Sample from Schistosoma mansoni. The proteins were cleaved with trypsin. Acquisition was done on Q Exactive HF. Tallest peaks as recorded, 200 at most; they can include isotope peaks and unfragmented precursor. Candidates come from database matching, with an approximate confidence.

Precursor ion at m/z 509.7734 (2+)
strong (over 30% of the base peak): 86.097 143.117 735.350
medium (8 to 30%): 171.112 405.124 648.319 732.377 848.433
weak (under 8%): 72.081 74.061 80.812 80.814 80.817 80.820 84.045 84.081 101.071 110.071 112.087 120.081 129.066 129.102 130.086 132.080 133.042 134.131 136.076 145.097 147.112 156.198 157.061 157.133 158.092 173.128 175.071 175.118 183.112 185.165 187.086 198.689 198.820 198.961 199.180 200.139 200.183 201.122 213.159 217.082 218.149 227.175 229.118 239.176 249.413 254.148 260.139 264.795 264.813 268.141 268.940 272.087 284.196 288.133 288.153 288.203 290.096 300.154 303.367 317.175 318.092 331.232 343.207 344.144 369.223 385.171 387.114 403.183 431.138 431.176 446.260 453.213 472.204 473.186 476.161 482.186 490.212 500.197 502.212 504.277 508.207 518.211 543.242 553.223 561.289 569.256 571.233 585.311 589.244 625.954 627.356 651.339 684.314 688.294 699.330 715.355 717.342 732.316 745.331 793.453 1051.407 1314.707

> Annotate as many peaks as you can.
147.112 = y1 | 218.149 = y2 | 331.232 = y3 | 446.260 = y4 | 561.289 = y5 | 648.319 = y6 | 735.350 = y7 | 848.433 = y8 | 171.112 = b2 | 284.196 = b3 | 129.102 = y1-H2O | 130.086 = y1-NH3 | 200.139 = y2-H2O | 201.122 = y2-NH3 | 717.342 = y7-H2O | 143.117 = a2 | 157.061 = int SS-H2O | 175.071 = int SS | 199.180 = int LI-CO | 227.175 = int LI | 229.118 = int DL | 272.087 = int SSD-H2O | 288.153 = int ISS | 290.096 = int SSD | 300.154 = int DLA | 318.092 = int SDD | 344.144 = int DDL | 403.183 = int ISSD | 405.124 = int SSDD | 431.176 = int SDDL | 84.081 = Imm-K-NH3 | 86.097 = Imm-L/I | 200.183 = int LI-CO iso1

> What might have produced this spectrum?
GLISSDDLAK (99%)

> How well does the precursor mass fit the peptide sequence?
Calculated m/z 509.7744 implies an error of -2.0 ppm.